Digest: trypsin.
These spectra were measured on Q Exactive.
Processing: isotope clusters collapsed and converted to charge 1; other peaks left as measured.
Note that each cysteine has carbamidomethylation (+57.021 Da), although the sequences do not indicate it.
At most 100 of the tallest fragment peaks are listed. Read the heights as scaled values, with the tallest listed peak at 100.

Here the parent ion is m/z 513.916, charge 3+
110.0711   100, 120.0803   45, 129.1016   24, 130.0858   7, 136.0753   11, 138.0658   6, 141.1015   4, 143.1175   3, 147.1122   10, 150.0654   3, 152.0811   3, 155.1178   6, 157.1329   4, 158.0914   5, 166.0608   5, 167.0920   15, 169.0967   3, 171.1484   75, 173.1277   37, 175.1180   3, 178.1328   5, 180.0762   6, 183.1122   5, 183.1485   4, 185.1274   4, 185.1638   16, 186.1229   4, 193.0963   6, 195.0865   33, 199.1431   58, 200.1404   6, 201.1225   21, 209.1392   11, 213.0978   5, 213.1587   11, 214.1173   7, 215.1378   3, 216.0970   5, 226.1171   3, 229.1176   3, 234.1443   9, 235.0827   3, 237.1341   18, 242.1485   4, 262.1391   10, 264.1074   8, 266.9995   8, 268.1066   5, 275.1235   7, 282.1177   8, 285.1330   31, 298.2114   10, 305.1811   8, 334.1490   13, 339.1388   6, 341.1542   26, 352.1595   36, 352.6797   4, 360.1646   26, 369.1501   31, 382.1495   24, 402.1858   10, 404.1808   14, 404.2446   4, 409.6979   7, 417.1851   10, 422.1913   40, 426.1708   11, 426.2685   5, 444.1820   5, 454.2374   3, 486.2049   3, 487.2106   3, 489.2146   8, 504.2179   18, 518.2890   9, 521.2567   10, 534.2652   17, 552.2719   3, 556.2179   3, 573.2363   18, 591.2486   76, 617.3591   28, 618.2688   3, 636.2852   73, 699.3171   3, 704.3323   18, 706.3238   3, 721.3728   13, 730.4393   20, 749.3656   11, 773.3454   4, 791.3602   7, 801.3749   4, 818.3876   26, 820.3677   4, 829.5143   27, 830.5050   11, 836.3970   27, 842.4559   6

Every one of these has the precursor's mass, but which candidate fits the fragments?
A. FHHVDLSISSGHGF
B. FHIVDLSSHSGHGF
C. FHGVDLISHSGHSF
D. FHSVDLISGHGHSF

A, FHHVDLSISSGHGF. Matched b and y ion counts: 12 for A, 4 for B, 1 for C and 1 for D.

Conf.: confident
Labelled peaks:
Imm-H 110.0711
Imm-F 120.0803
int SGH-H2O 264.1074
int SGH 282.1177
b2 285.1330
int SGHG 339.1388
int HVD 352.1595
y3 360.1646
int SSGH 369.1501
b3-H2O 404.1808
b7-H2O^2 409.6979
y4 417.1851
b3 422.1913
y5-H2O 486.2049
int HHVD 489.2146
y5 504.2179
b4 521.2567
y6-H2O 573.2363
y6 591.2486
b5-H2O 618.2688
b5 636.2852
y7 704.3323
a6 721.3728
b6 749.3656
y8 791.3602
b7-H2O 818.3876
b7 836.3970